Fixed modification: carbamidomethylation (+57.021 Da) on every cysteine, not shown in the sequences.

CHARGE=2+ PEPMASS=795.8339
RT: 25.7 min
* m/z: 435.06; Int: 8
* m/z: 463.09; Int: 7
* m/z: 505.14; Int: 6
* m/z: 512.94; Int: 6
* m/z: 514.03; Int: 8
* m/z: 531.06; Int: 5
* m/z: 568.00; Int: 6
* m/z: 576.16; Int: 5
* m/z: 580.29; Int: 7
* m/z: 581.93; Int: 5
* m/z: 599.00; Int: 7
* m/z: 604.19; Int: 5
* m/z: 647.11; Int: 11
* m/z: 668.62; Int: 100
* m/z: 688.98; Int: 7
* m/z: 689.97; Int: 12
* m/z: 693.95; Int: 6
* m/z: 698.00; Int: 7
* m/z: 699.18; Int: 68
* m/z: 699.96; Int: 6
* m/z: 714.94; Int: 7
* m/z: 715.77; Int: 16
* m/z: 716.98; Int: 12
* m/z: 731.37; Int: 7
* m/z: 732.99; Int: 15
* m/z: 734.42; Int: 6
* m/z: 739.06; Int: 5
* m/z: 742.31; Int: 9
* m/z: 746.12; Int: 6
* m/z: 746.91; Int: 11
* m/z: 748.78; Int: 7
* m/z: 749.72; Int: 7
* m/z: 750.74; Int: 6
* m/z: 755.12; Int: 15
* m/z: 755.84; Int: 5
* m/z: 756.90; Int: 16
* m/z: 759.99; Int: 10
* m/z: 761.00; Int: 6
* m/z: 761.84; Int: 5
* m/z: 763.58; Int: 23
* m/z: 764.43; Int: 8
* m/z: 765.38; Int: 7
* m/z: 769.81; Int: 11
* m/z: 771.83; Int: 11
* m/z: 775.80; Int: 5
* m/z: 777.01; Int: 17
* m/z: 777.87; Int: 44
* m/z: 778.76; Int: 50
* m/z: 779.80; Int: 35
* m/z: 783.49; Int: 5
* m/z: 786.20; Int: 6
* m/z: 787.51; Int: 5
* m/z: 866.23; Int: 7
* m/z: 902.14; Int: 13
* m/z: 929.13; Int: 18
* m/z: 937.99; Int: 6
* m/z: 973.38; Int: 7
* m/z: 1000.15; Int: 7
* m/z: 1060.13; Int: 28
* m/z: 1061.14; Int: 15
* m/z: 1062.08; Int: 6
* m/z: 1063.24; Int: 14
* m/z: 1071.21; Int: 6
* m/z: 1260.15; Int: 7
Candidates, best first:
- NTDTVSAM[+15.9949]EYDGGSK - 90%
Calculated monoisotopic mass: 1589.6515 Da
Intensity explained: 12%
Cleavages seen: 4 of 14
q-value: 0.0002
Precursor neutral mass: 1589.653 Da
Assignments:
* 463.09 = y5
* 512.94 = b5-H2O
* 514.03 = b5-NH3
* 531.06 = b5
* 755.12 = y7
* 902.14 = y8
* 1060.13 = y10
* 1061.14 = y10 13C

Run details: Proteins were subjected to digestion with trypsin. Peptide fragmentation: CID. The fragment scans are low resolution (about ±0.5 m/z).